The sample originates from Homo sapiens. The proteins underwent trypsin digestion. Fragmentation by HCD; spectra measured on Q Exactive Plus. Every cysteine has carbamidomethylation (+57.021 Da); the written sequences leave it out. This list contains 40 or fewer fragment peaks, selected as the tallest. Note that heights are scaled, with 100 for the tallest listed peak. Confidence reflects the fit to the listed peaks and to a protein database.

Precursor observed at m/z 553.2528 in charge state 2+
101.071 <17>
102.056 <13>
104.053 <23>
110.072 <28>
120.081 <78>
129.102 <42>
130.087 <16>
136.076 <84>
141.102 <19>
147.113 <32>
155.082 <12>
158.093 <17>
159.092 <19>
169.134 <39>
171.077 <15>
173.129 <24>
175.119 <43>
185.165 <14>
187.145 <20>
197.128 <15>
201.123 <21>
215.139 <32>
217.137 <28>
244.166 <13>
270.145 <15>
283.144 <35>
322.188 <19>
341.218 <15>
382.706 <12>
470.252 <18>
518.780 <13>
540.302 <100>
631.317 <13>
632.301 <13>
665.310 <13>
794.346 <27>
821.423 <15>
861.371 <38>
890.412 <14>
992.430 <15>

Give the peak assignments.
104.053 → immonium M
120.081 → immonium F
136.076 → immonium Y
158.093 → y1-NH3
175.119 → y1
217.137 → a2
322.188 → y2
861.371 → y7
992.430 → y8

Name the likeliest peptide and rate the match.
IMSYSSDFR (very strong, 98%)